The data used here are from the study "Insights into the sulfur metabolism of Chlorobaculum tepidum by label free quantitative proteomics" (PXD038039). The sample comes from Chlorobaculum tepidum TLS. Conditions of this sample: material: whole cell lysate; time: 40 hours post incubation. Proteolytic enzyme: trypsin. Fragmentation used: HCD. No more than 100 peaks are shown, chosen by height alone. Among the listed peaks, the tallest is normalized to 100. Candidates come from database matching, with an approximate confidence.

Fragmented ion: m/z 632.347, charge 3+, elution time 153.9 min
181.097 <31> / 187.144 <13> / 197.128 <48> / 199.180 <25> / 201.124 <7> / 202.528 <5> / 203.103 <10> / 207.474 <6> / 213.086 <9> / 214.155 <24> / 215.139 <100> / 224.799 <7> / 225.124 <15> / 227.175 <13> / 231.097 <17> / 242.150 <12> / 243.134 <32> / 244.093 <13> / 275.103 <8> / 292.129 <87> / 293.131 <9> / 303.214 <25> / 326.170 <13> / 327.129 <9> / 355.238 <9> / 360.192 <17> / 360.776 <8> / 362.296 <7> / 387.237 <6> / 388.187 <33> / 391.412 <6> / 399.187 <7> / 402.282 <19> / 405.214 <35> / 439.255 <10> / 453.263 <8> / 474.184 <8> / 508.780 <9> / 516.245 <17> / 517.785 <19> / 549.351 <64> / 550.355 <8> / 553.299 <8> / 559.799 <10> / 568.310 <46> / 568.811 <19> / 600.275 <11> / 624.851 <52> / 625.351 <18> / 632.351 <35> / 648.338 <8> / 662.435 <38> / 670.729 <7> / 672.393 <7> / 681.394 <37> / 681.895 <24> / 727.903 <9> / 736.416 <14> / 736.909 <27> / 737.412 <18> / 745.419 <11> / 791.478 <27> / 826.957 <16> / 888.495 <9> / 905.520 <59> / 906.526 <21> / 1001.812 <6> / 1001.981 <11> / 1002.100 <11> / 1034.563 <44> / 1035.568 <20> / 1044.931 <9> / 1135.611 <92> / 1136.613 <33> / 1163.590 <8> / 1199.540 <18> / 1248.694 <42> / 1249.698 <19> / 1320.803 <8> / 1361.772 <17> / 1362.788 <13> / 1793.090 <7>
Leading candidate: ELYQLLTENEIFVKR
P(correct): 0.99
Explained intensity: 80% | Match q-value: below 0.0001 | Neutral mass: 1894.019 Da
Assignments: 303.214 = y(2) | 402.282 = y(3) | 549.351 = y(4) | 662.435 = y(5) | 791.478 = y(6) | 905.520 = y(7) | 453.263 = y(7)^2 | 1034.563 = y(8) | 517.785 = y(8)^2 | 1135.611 = y(9) | 568.310 = y(9)^2 | 1248.694 = y(10) | 624.851 = y(10)^2 | 1361.772 = y(11) | 681.394 = y(11)^2 | 745.419 = y(12)^2 | 826.957 = y(13)^2 | 243.134 = b(2) | 387.237 = y(6)-H2O^2 | 888.495 = y(7)-NH3 | 508.780 = y(8)-H2O^2 | 559.799 = y(9)-NH3^2 | 672.393 = y(11)-H2O^2 | 736.416 = y(12)-H2O^2 | 736.909 = y(12)-NH3^2 | 225.124 = b(2)-H2O | 388.187 = b(3)-H2O | 516.245 = b(4)-H2O | 215.139 = a(2) | 632.351 = p^3 | 199.180 = int. LL-CO | 203.103 = int. TE-CO | 213.086 = int. TE-H2O | 214.155 = int. QL-CO | 227.175 = int. LL | 231.097 = int. TE | 242.150 = int. QL | 244.093 = int. EN | 292.129 = int. YQ | 405.214 = int. LYQ | 474.184 = int. TENE | 293.131 = int. YQ iso1 | 550.355 = y(4) iso1 | 568.811 = y(9)^2 iso1 | 625.351 = y(10)^2 iso1 | 681.895 = y(11)^2 iso1 | 737.412 = y(12)-NH3^2 iso1 | 906.526 = y(7) iso1 | 1035.568 = y(8) iso1 | 1136.613 = y(9) iso1 | 1249.698 = y(10) iso1